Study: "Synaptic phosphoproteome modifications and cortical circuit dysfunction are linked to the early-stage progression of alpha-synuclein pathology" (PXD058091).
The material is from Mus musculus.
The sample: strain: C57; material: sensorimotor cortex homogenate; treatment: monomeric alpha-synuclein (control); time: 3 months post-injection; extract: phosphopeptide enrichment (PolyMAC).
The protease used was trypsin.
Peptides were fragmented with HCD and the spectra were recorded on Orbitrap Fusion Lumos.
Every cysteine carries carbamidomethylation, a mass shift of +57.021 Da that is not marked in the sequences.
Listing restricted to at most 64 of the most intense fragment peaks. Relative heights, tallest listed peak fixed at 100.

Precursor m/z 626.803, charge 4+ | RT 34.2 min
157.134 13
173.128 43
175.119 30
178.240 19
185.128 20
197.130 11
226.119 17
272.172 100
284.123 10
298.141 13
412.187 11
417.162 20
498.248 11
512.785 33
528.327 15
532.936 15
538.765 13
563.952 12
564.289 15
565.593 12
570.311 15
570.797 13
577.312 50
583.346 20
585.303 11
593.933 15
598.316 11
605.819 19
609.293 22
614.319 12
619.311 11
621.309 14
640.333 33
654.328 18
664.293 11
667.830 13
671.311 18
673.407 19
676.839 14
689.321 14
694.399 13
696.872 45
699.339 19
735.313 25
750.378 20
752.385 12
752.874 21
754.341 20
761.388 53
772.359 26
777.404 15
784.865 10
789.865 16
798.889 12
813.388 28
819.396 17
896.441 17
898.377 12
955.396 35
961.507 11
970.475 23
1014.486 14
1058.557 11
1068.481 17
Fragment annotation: 175.119 -> y1, 512.785 -> y9++, 605.819 -> y11++, 689.321 -> y12++, 671.311 -> b6, 772.359 -> b7, 1014.486 -> b9, 564.289 -> b10++, 640.333 -> y12-H3PO4++, 696.872 -> y13-H3PO4++, 761.388 -> y14-H3PO4++, 754.341 -> b7-H2O
Suggested sequence: RQEGAETLELS(+79.97)ADGRPVTTHTR
Conf.: 90%
Molecular formula: C99H167N34O40P; Calculated mass: 2503.1816 Da; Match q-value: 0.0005; Precursor neutral mass: 2503.183 Da; Order not fixed by the main ion series: R1-E6, L8-E9, A12-D13, G14-T21